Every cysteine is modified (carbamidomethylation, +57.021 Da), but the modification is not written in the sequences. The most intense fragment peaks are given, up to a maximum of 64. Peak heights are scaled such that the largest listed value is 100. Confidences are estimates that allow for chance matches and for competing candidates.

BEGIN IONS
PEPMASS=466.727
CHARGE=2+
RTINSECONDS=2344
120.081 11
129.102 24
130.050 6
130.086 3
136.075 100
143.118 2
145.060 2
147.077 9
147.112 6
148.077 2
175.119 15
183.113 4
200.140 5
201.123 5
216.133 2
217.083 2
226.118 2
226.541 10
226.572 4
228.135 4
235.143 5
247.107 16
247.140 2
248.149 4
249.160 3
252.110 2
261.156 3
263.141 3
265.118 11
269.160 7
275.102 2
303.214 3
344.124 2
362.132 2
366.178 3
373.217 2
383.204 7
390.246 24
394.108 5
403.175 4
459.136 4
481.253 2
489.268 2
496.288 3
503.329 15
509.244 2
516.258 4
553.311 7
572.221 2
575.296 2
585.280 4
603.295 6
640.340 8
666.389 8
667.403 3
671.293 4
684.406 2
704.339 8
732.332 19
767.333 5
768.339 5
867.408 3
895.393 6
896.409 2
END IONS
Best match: EYSGINHL
Estimated probability: 0.90
Next best: none found
Calculated mass: 931.4399 Da; Explained intensity: 33%; Peptide ends: one end was not made by the enzyme; Residues the ladder does not order: E1-Y2, H7-L8
Fragment ions:
imm. Y	136.075
a2+	265.118
y2+	269.160
b2-H2O+	275.102
b3-H2O+	362.132
y3-NH3+	366.178
y3+	383.204
y4+	496.288
y5+	553.311
y6+	640.340

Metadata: The analysed material came from Fervidobacterium pennivorans DSM 9078. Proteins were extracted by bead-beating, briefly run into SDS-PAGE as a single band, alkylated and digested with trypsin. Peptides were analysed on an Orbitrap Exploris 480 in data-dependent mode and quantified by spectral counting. Experimental condition: strain: DSM 9078; genome: CP003260. The digesting enzyme was trypsin. Which instrument? Orbitrap Exploris 480.